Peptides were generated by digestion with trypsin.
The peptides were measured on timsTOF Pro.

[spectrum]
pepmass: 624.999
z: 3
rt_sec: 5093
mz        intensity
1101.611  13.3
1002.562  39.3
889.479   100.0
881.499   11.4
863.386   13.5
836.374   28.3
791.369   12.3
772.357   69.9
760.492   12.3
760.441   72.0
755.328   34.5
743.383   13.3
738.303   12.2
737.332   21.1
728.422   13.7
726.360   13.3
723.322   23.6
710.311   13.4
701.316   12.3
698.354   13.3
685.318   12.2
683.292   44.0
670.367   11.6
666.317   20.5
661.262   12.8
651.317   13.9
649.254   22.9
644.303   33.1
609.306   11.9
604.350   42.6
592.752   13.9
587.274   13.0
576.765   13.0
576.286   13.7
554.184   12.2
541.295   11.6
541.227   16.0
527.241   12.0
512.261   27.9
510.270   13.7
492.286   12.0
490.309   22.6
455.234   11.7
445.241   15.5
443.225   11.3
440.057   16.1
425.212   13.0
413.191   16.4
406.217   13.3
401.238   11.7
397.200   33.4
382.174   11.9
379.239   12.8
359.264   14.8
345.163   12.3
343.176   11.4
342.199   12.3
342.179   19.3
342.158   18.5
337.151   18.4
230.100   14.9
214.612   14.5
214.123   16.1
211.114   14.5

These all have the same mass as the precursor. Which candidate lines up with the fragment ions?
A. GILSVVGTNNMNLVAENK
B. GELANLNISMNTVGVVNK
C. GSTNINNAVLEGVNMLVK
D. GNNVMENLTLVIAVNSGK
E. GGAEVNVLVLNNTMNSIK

The answer is GSTNINNAVLEGVNMLVK, option C.

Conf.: very strong
Ions assigned:
mz,ion
342.179,internal NIN
342.199,internal VLE
359.264,y3
443.225,internal TNIN
445.241,y8 2+
490.309,y4
587.274,b6
604.350,y5
701.316,b7
755.328,b8-NH3
760.441,y7
772.357,b8
889.479,y8
1002.562,y9